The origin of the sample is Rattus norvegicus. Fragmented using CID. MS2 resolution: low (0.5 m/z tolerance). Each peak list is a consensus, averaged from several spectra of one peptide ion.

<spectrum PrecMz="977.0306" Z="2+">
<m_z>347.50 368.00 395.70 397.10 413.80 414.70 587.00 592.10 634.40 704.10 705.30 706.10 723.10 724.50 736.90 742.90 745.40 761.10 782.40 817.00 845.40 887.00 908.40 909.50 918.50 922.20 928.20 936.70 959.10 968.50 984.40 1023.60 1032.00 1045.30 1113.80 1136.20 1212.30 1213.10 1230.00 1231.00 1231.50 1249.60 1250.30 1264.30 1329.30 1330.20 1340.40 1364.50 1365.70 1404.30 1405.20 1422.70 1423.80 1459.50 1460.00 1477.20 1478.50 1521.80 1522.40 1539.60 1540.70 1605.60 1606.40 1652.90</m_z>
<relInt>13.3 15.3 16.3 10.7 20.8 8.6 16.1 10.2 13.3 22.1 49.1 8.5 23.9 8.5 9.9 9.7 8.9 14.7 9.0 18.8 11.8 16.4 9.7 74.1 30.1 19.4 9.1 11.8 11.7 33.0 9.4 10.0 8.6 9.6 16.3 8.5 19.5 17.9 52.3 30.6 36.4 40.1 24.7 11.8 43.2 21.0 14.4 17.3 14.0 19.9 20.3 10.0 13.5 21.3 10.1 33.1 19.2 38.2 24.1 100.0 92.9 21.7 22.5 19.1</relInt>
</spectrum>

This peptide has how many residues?
Number of residues: 19.

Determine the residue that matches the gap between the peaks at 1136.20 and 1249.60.
The distance between the peaks is 113.40, which fits the residue mass of leucine or isoleucine (L/I), 113.08.

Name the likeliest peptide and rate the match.
  AGATIPLVGQDIIDLQTEV (firm, 99%)

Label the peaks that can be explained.
1539.60 y14
1540.70 y14+i
705.30 b8-18
1329.30 y12
1249.60 b13
1231.50 b13-18
723.10 b8
1606.40 b16+i
704.10 y6
1605.60 b16
1459.50 b15-18
1330.20 y12+i
413.80 b5
1212.30 y11-18
1652.90 y15
817.00 y7
1364.50 b14
1365.70 b14+i
908.40 b10
1045.30 y9
1136.20 b12